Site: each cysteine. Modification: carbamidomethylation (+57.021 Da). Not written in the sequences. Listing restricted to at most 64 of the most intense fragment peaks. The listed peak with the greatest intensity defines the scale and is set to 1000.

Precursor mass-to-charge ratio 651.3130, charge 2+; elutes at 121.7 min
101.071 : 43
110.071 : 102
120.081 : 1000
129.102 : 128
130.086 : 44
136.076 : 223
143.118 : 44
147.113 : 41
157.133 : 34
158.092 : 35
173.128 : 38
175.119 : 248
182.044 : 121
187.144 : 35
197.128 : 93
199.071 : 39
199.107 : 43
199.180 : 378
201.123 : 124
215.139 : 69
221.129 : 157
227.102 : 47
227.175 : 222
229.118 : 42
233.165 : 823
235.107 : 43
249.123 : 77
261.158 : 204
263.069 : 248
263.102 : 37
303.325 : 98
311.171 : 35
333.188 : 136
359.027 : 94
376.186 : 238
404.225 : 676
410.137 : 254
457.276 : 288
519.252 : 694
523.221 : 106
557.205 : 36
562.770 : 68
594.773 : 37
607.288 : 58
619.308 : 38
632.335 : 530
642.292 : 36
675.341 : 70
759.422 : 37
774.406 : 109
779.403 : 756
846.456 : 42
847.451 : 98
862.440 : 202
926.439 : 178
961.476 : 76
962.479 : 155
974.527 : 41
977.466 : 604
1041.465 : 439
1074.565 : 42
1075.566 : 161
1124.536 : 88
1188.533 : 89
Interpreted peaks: 175.119 y1 +R | 333.188 y3 +GT | 404.225 y4 +A | 519.252 y5 +D | 632.335 y6 +I | 779.403 y7 +F | 926.439 y8 +M(ox) | 1041.465 y9 +D | 1188.533 y10 +F | 594.773 y10²⁺ | 261.158 b2 +LF | 376.186 b3 +D | 523.221 b4 +M(ox) | 158.092 y1-NH3 | 862.440 y8-CH4SO | 977.466 y9-CH4SO | 1124.536 y10-CH4SO | 562.770 y10-CH4SO²⁺ | 233.165 a2 | 201.123 internal ID-CO | 229.118 internal ID | 235.107 internal FD-CO | 263.069 internal DM(ox) | 263.102 internal FD | 410.137 internal FDM(ox) | 557.205 internal FDM(ox)F | 120.081 imm(F)
Best candidate: LFDM(ox)FIDAGTR - confident
PTMs: oxidation on M4
Formula: C58H88N14O18S
Monoisotopic mass: 1300.6122 Da
Intensity explained: 70%

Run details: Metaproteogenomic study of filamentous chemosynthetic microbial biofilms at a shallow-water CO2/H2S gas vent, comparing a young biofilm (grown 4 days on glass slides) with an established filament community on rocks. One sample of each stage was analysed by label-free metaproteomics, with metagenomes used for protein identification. For digestion, trypsin was used.